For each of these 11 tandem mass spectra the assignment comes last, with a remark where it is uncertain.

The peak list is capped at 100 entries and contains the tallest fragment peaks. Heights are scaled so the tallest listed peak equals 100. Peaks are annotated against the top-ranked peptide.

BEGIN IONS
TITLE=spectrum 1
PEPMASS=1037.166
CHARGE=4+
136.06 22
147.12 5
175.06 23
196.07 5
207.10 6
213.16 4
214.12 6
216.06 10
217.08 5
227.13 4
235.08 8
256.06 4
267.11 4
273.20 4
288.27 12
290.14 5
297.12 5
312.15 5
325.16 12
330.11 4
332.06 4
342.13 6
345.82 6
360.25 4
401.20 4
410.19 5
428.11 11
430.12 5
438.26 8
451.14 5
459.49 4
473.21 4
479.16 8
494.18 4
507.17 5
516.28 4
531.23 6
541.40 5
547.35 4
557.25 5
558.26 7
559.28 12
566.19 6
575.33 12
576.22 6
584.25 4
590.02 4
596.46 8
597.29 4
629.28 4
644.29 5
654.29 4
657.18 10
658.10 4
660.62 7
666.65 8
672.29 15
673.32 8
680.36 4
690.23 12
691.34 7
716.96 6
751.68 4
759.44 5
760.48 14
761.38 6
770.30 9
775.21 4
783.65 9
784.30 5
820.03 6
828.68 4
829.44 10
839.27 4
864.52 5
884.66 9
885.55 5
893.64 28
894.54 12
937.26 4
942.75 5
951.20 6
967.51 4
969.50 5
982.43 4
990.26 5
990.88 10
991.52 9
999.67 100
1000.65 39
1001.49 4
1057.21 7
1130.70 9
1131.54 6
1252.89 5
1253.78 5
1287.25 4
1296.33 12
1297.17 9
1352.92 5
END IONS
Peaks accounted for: y1+ +R 175.06, y2+ +D 290.14, y4+ +ER 575.33, y4++ 288.27, y5+ +D 690.23, y13++ 760.48, y15++ +EH 893.64, y17++ +PD 999.67, y19++ +FD 1130.70, b2+ +YA 235.08, y3-H2O+ 428.11, y4-H2O+ 557.25, y5-H2O+ 672.29, b6-H3PO4+ 657.18, b7-H3PO4+ 770.30, b8-H2O+ 937.26, a2+ 207.10, y22++ or b12-H2O+ 1296.33, Y immonium 136.06, y4+ iso1 576.22, b6-H3PO4+ iso1 658.10, y5+ iso1 691.34
Hits:
  YAS(ph)S(ph)GELSQGSSQLSEDFDPDEHSLQGSELDDERDR - very low
  YAS(ph)SGELSQGS(ph)SQLSEDFDPDEHSLQGSELDDERDR - very low
  YAS(ph)SGELSQGSS(ph)QLSEDFDPDEHSLQGSELDDERDR - very low
  YASS(ph)GELSQGS(ph)SQLSEDFDPDEHSLQGSELDDERDR - very low
Too few site-determining ions to place the modification firmly.
Precursor neutral mass: 4144.635 Da

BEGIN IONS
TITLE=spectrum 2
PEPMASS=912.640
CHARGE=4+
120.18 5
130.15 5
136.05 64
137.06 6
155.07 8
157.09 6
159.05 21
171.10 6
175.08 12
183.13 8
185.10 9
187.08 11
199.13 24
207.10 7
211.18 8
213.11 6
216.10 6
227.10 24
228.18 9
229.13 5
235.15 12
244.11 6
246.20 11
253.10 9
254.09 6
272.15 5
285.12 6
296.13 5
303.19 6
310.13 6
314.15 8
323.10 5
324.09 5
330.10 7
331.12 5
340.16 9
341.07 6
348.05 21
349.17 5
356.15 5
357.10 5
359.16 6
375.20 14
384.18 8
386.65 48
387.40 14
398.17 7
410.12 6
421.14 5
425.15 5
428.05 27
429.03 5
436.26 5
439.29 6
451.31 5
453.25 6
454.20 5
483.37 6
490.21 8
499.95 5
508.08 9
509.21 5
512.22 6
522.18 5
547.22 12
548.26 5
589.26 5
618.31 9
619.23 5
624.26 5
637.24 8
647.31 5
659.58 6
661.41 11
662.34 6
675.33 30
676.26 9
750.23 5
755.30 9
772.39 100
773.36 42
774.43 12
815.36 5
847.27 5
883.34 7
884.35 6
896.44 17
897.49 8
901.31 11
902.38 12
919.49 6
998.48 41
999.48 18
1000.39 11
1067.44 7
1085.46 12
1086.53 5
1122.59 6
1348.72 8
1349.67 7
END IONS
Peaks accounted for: y1+ +R 175.08, y2+ +A 246.20, y3+ +E 375.20, y4+ +D 490.21, y5+ +G 547.22, y6+ +A 618.31, y7+ +G 675.33, y8+ +P 772.39, y8++ 386.65, y9+ +E 901.31, y10+ +P 998.48, y20++ 1085.46, b2+ +SV 187.08, b7+ 750.23, y8-NH3+ 755.30, y11-H3PO4+ 1067.44, b5-H3PO4+ 384.18, b9-H2O+ 902.38, a2+ 159.05, F immonium 120.18, y5+ iso1 548.26, y7+ iso1 676.26, y8+ iso1 773.36, y10+ iso1 999.48
Hits:
  SVS(ph)GAST(ph)GLSSSPLSSPRSPVFSFS(ph)PEPGAGDEAR - very low
  SVSGAST(ph)GLSSS(ph)PLSSPRSPVFS(ph)FSPEPGAGDEAR - very low
  SVSGAS(ph)T(ph)GLSSSPLSSPRSPVFS(ph)FSPEPGAGDEAR - very low
  SVS(ph)GASTGLSSS(ph)PLSSPRSPVFS(ph)FSPEPGAGDEAR - very low
Too few site-determining ions to place the modification firmly.
Precursor neutral mass: 3646.531 Da

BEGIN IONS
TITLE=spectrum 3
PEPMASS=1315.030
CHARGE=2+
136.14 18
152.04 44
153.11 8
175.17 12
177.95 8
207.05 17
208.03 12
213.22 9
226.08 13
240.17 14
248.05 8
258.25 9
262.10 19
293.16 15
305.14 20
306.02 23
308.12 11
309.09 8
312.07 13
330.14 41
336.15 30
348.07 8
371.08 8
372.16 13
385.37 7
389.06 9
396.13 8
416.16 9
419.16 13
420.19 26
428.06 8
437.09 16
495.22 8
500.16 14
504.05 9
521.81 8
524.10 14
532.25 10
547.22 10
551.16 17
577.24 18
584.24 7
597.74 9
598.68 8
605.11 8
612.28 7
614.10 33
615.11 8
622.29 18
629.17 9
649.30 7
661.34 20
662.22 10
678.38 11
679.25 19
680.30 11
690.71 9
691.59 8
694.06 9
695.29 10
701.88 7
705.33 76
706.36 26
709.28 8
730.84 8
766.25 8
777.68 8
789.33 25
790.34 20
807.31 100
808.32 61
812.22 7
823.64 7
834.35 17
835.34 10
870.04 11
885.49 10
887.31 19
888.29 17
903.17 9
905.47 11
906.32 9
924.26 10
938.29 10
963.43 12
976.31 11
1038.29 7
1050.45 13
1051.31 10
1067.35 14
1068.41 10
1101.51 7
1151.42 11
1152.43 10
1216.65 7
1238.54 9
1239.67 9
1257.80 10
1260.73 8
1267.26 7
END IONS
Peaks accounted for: y1+ +R 175.17, y2+ +S 262.10, y4+ +WE 577.24, y7+ +GSI 834.35, y8+ +E 963.43, y9+ +S 1050.45, y10+ +T 1151.42, y11+ +S 1238.54, b2+ +S(ph)H 305.14, b5+ +ETN 649.30, b7+ +AS 807.31, b2-H3PO4+ 207.05, b3-H3PO4+ 336.15, b3-H2O+ 416.16, b4-H3PO4+ 437.09, b5-H3PO4+ 551.16, b6-H3PO4+ 622.29, b7-H3PO4+ 709.28, b7-H2O+ 789.33, b8-H3PO4+ 766.25, b9-H2O+ 903.17, b10-H3PO4+ 938.29, b11-H3PO4+ 1067.35, b7+ iso1 808.32, y7+ iso1 835.34, y9+ iso1 1051.31, b11-H3PO4+ iso1 1068.41
Hits:
  S(ph)HETNASGGDEPQSTSEGSIWESR isolated at M+1 - very high
Mods: phosphorylation on S1 | Precursor neutral mass: 2628.045 Da (M+1 peak)

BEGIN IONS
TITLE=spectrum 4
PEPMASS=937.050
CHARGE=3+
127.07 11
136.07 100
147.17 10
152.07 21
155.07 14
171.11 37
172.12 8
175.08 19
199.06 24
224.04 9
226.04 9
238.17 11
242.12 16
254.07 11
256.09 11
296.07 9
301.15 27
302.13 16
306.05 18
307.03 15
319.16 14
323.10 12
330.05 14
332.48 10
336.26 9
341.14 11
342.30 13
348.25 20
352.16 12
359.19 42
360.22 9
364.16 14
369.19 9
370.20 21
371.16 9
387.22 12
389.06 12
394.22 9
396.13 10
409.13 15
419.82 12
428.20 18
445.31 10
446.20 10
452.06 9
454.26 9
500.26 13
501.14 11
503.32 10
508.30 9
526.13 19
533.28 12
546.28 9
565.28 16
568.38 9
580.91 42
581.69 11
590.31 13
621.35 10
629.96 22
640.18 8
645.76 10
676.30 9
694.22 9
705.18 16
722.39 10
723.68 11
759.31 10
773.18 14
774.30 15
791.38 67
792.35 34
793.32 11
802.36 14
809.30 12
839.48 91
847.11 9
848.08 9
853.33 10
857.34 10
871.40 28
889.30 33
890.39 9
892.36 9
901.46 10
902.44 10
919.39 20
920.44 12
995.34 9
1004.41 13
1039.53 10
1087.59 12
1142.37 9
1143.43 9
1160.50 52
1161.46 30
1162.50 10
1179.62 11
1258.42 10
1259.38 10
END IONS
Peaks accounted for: y1+ +R 175.08, y3+ +PS 359.19, y4+ +S(ph) 526.13, y10+ 1161.46, y11+ +P 1258.42, y14++ +SEE 802.36, b2+ +VV 199.06, b4+ +NG 370.20, b8+ 722.39, b22++ 1142.37, y3-H2O+ 341.14, y4-H3PO4+ 428.20, y5-H3PO4+ 565.28, y6-H2O+ 774.30, y8-H3PO4+ 919.39, y11-H3PO4+ 1160.50, y11-H3PO4++ 580.91, b4-H2O+ 352.16, b18-H3PO4++ 848.08, a2+ 171.11, y7++ or b9++ 445.31, y6-H3PO4+ or y12++ 694.22, y7-H3PO4+ or b9-H3PO4+ 791.38, b17++ or y15++ 853.33, y7+ or b9+ 889.30, y3+ iso1 360.22, y10+ iso1 1162.50, y11+ iso1 1259.38
Hits:
  VVNGPASPS(ph)ESTSEEPGSQPEHS(ph)PSR - very low
  VVNGPAS(ph)PSESTSEEPGSQPEHS(ph)PSR - very low
  VVNGPASPSESTS(ph)EEPGSQPEHS(ph)PSR - very low
  VVNGPASPSES(ph)TSEEPGSQPEHS(ph)PSR - very low
Too few site-determining ions to place the modification firmly.
Precursor neutral mass: 2808.128 Da

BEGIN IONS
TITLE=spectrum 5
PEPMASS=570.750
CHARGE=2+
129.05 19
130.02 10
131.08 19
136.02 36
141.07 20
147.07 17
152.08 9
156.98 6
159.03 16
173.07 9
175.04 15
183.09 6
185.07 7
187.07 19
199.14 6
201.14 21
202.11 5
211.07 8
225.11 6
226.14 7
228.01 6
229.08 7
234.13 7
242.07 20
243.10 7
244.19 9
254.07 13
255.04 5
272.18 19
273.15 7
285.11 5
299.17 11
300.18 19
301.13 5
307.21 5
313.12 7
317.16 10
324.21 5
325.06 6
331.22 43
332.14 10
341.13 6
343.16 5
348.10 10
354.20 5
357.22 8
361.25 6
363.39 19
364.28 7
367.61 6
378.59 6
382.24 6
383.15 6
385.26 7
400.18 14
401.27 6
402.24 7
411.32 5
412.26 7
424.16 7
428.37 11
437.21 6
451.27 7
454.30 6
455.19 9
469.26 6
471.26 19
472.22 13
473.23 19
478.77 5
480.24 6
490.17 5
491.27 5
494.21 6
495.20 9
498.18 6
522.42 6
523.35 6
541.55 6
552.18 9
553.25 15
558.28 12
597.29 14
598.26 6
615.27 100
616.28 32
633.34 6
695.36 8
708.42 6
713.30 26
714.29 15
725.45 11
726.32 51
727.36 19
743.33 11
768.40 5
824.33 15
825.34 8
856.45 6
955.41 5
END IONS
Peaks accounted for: y1+ +K 147.07, y2+ +S 234.13, y3+ +P 331.22, y4+ +S(ph) 498.18, y7+ +GSA 713.30, y7++ 357.22, b2+ +AD 187.07, b3+ +L 300.18, b4+ +Q 428.37, y1-H2O+ 129.05, y4-H2O+ 480.24, y5-H3PO4+ 471.26, y5-NH3+ 552.18, y6-H3PO4+ 558.28, y7-H3PO4+ 615.27, y7-H2O+ 695.36, y8-H3PO4+ 743.33, y8-NH3+ 824.33, y9-H3PO4+ 856.45, a2+ 159.03, a3+ 272.18, y4-H3PO4+ or a4+ 400.18, y7-H3PO4+ iso1 616.28, y7+ iso1 714.29, y8-NH3+ iso1 825.34
Hits:
  ADLQGSAS(ph)PSK - very high
Mods: phosphorylation on S8 | Precursor neutral mass: 1139.485 Da

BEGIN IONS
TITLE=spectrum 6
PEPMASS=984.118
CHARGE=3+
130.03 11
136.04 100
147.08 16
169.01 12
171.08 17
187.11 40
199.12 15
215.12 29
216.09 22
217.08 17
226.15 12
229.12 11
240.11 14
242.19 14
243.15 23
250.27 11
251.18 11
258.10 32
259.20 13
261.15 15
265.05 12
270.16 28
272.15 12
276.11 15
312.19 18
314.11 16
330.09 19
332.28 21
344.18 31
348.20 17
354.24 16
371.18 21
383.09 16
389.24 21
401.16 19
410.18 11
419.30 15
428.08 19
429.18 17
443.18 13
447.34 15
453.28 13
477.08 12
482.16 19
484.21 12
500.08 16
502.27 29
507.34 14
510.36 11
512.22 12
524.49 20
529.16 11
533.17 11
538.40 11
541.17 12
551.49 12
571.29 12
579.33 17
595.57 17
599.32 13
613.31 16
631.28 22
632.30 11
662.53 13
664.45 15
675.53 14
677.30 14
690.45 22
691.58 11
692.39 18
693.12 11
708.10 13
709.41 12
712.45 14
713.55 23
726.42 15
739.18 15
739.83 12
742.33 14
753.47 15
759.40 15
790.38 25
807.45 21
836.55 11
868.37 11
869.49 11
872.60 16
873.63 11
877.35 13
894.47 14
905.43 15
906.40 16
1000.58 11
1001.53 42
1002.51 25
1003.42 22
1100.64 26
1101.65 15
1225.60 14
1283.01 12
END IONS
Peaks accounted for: y1+ +K 147.08, y2+ +E 276.11, y3+ +L 389.24, y4+ +L 502.27, y5+ +E 631.28, y6+ +Q 759.40, y7+ +L 872.60, y8+ +E 1001.53, y9+ +V 1100.64, b2+ +RL 270.16, b2++ 136.04, b15++ 869.49, y1-NH3+ 130.03, y2-H2O+ 258.10, y3-H2O+ 371.18, y5-H2O+ 613.31, y6-NH3+ 742.33, b4-H2O+ 533.17, b6-H3PO4+ 677.30, b7-H3PO4+ 790.38, a2+ 242.19, b4-H3PO4+ or b8-H3PO4++ 453.28, y5+ iso1 632.30, y7+ iso1 873.63, y8+ iso1 1002.51, y9+ iso1 1101.65
Hits:
  RLS(ph)NGS(ph)IDSTDDTSQIVELQELLEK - high
Mods: phosphorylation on S3 and phosphorylation on S6 | Precursor neutral mass: 2949.332 Da

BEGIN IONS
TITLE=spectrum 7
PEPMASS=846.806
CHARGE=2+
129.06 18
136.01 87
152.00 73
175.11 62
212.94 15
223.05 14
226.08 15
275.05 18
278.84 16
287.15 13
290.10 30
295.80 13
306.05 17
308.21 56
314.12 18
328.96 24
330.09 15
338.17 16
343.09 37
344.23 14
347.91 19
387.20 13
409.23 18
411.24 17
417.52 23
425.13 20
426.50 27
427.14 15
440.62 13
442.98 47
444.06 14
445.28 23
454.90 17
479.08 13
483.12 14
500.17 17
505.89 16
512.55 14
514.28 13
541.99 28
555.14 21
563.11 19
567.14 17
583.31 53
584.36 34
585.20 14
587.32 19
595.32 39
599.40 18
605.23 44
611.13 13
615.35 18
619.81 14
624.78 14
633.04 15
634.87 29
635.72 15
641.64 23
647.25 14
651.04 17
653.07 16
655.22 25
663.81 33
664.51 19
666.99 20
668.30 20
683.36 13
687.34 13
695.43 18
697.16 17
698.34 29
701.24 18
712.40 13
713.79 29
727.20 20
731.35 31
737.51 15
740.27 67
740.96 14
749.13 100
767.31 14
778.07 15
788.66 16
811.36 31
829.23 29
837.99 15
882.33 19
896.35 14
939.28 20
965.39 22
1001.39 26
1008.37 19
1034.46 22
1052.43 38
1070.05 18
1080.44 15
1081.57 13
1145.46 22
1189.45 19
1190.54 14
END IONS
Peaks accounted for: y1+ +R 175.11, y2+ +Y 338.17, y3+ +A 409.23, y5+ +SS 583.31, y6+ +D 698.34, b3+ +IGH 308.21, b4+ +H 445.28, y8-H3PO4+ 882.33, b3-H2O+ 290.10, b4-H2O+ 427.14, b5-H3PO4+ 514.28, b6-H3PO4+ 615.35, b6-H2O+ 695.43, p-H2O++ 837.99, Y immonium 136.01
Hits:
  IGHHS(ph)TS(ph)DDSSAYR - moderate
  IGHHS(ph)T(ph)SDDSSAYR - very low
  IGHHST(ph)S(ph)DDSSAYR - very low
Too few site-determining ions to place the modification firmly.
Precursor neutral mass: 1691.597 Da

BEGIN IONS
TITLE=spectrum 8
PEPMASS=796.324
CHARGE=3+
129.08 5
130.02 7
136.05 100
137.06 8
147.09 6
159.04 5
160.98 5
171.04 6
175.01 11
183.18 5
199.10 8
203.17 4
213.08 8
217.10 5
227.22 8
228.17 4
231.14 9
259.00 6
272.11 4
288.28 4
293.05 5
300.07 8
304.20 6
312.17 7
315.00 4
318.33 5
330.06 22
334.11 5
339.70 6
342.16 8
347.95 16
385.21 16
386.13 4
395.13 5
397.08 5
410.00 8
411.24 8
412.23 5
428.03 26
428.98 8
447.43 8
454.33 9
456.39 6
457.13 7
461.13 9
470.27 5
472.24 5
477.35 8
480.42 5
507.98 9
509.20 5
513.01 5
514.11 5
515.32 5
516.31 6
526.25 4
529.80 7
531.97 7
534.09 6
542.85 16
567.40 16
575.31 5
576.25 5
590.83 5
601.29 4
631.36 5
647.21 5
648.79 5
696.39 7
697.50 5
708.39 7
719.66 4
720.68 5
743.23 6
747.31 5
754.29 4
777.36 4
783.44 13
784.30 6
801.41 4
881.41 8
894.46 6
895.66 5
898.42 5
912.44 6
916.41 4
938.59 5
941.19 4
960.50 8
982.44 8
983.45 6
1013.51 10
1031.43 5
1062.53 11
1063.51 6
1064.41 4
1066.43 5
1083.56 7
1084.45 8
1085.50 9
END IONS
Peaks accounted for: y1+ +R 175.01, y2+ +I 288.28, y3+ +P 385.21, y7+ 881.41, y4-H3PO4+ 454.33, y5-H3PO4+ 567.40, y6-H3PO4+ 696.39, y7-H3PO4+ 783.44, y8-H3PO4+ 912.44, y9-H3PO4+ 1013.51, b3-H2O+ 300.07, b10-H3PO4+ 1031.43, y3+ iso1 386.13, y7-H3PO4+ iso1 784.30
Hits:
  STEESLS(ph)EDAFTESELS(ph)PIR - low
  STEES(ph)LSEDAFTESELS(ph)PIR - very low
  S(ph)TEESLSEDAFTESELS(ph)PIR - very low
  ST(ph)EESLSEDAFTESELS(ph)PIR - very low
Too few site-determining ions to place the modification firmly.
Precursor neutral mass: 2385.950 Da

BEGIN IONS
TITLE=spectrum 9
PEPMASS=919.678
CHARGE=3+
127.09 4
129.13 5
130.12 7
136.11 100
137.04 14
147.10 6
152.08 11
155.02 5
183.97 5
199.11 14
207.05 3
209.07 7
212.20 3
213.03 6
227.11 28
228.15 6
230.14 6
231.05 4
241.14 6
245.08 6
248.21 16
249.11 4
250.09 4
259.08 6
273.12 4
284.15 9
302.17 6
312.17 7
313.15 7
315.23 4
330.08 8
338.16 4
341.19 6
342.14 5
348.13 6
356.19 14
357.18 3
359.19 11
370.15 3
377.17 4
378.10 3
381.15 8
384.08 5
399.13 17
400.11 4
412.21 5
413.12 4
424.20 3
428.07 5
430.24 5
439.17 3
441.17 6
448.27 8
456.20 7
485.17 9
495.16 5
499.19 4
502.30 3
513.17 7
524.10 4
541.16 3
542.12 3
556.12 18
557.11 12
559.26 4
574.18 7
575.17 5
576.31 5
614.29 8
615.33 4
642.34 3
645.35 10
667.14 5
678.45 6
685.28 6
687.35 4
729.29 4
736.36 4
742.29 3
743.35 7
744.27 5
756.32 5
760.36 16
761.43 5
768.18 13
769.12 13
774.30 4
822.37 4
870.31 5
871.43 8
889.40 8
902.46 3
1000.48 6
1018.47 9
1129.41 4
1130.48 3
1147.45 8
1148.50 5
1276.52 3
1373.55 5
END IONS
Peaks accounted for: y1+ +K 147.10, y2+ +T 248.21, y3+ +E 377.17, y4+ +A 448.27, y6+ +S(ph)Q 743.35, y14++ 822.37, b4+ 273.12, b5+ +G 330.08, b9+ 774.30, y3-H2O+ 359.19, y6-H3PO4+ 645.35, y7-H3PO4+ 760.36, y7-H3PO4++ 381.15, y8-H3PO4+ 889.40, y9-H3PO4+ 1018.47, y10-H3PO4+ 1147.45, y11-H3PO4+ 1276.52, y12-H3PO4+ 1373.55, b2-H2O+ 127.09, b5-H2O+ 312.17, b6-H2O+ 441.17, b7-H2O+ 556.12, b8-H2O+ 685.28, b9-H2O+ 756.32, b11-H2O+ 870.31, y7-H3PO4+ iso1 761.43, y10-H3PO4+ iso1 1148.50
Hits:
  GSGAGEDEAGGPEGDPEEEEDS(ph)QAETK - very high
Mods: phosphorylation on S22 | Precursor neutral mass: 2756.012 Da

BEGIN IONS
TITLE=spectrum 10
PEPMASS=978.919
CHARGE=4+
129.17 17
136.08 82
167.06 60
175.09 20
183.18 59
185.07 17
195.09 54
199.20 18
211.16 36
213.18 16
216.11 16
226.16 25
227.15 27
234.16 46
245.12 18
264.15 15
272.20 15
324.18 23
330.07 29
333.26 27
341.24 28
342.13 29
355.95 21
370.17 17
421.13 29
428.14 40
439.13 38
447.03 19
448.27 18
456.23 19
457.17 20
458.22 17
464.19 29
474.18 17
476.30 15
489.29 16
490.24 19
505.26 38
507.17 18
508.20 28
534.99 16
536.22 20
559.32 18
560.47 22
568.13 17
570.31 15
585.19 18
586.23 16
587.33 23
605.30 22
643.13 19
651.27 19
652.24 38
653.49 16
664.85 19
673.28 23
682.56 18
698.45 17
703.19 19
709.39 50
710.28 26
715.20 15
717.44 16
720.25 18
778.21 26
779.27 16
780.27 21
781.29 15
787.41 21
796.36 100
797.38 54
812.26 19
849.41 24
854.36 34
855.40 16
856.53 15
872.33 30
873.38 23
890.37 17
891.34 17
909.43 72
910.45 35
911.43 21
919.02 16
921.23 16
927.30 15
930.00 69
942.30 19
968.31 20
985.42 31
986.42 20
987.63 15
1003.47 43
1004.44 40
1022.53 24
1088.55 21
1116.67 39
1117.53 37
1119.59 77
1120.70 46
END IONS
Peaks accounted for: y2+ +SK 234.16, y3+ +V 333.26, y3++ 167.06, y4+ +D 448.27, y5+ +G 505.26, y6+ +F 652.24, y7+ +G 709.39, y8+ +S 796.36, y9+ +L 909.43, y10+ +L 1022.53, y11+ +P 1119.59, y11++ 560.47, b2+ +LP 211.16, b6+ 570.31, b7+ +Q 698.45, b9+ +SS 872.33, b10+ +M 1003.47, b11+ +I 1116.67, y2-H2O+ 216.11, b9-H2O+ 854.36, b10-H2O+ 985.42, a2+ 183.18, a11+ 1088.55, y7+ iso1 710.28, y8+ iso1 797.38, y9+ iso1 910.45, y11+ iso1 1120.70
Hits:
  LPQSGSQSSMIPS(ph)PPEDDEEEDNDEPLLSGFGDVSK - high
Mods: phosphorylation on S13 | Precursor neutral mass: 3911.647 Da

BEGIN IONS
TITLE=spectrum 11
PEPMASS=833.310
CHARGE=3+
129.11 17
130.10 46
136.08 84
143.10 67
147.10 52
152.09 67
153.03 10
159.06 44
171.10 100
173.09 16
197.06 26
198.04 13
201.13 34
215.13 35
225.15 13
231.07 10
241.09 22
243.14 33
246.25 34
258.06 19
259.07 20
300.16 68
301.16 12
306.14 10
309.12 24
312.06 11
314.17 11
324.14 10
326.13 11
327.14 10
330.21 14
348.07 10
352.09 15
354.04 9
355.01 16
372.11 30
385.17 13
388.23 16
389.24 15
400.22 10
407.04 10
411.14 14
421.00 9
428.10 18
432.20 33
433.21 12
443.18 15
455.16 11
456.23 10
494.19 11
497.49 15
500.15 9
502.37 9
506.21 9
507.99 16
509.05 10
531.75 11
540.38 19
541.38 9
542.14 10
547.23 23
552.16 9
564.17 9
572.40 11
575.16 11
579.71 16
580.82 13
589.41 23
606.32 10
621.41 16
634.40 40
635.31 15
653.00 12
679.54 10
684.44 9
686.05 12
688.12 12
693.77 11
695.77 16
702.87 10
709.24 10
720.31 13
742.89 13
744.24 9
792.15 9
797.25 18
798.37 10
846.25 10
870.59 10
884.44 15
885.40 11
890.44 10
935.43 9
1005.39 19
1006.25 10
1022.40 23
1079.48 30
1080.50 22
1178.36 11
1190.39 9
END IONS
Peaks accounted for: y1+ +K 147.10, y2+ +V 246.25, y3+ +W 432.20, y4+ +D 547.23, y5+ +S 634.40, y7+ +SY 884.44, b2+ +VA 171.10, b3+ +E 300.16, y1-H2O+ 129.11, y1-NH3+ 130.10, y10-H3PO4++ 589.41, a2+ 143.10, Y immonium 136.08, W immonium 159.06, y3+ iso1 433.21, y5+ iso1 635.31, y7+ iso1 885.40
Hits:
  VAELEEEQS(ph)QGS(ph)S(ph)SYSDWVK - moderate
  VAELEEEQSQGS(ph)S(ph)S(ph)YSDWVK - very low
  VAELEEEQS(ph)QGSS(ph)S(ph)YSDWVK - very low
  VAELEEEQS(ph)QGS(ph)SS(ph)YSDWVK - very low
Too few site-determining ions to place the modification firmly.
Precursor neutral mass: 2496.908 Da

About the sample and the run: Sample: Mus musculus. Acquired on Orbitrap Fusion Lumos. Fragments were measured at unit resolution, so match them within 0.5 m/z.